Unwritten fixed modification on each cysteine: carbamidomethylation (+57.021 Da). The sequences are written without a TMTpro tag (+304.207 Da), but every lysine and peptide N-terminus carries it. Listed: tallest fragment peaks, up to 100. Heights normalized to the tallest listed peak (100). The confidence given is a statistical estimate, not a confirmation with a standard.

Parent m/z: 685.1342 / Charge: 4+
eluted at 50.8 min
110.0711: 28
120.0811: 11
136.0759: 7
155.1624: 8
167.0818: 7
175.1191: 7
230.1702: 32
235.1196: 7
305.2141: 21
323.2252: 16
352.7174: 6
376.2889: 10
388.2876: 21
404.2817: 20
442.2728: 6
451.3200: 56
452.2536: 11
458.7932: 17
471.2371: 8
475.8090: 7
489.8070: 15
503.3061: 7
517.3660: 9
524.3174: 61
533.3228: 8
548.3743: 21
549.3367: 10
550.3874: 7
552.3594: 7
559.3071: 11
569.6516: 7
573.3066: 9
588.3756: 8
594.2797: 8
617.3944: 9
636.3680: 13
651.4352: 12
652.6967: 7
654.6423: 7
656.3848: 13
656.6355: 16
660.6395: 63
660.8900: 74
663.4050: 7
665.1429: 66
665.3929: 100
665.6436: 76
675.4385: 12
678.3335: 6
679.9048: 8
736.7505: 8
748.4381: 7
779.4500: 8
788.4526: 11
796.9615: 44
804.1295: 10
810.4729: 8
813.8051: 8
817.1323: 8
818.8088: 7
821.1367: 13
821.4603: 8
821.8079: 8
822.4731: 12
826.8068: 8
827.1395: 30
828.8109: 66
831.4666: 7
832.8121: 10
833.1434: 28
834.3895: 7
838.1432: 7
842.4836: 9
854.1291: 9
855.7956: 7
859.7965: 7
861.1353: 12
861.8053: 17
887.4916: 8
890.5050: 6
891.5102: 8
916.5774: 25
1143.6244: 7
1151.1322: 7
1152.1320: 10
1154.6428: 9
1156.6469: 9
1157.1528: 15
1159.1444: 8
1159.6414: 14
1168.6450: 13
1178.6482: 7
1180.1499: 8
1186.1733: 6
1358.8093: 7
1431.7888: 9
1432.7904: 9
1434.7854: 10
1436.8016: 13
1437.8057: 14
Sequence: VIGTFRS(ph)PHGQTRPPASLK [confident]
Mods: phosphorylation on S7; Formula: C107[13C]14H200N31[15N]4O34P; Calculated mass: 2736.5086 Da; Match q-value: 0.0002; Protein's organism: Homo sapiens; Precursor neutral mass: 2736.508 Da; Residues the ladder does not order: G3-T4, F5-R6, G10-R13, P14-A16, S17-L18
Fragment matches: 451.3200 y1, 651.4352 y3, 916.5774 y6, 458.7932 y6(2+), 1358.8093 y10, 679.9048 y10(2+), 748.4381 y11(2+), 796.9615 y12(2+), 404.2817 b1, 517.3660 b2, 675.4385 b4, 489.8070 b6(2+), 573.3066 b7(2+), 788.4526 y12-17(2+), 831.4666 y13-98(2+), 524.3174 b7-98(2+), 376.2889 a1, 660.6395 p-98(4+), 110.0711 imm H, 120.0811 imm F, 305.2141 cleaved tag, 660.8900 p-98(4+)+i

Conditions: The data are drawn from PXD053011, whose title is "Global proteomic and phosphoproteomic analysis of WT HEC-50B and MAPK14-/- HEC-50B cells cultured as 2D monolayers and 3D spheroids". The sample was obtained from Homo sapiens. Sample details: strain: HEC-50B; material: cells; time: 12 days culture; extract: phosphopeptides (Fe-NTA enrichment); mixed conditions: wild type and MAPK14 knockout, 2D monolayer and 3D spheroid; fraction: 1. Proteins were cut into peptides with trypsin. MS2 spectra: HCD, acquired on Orbitrap Exploris 480.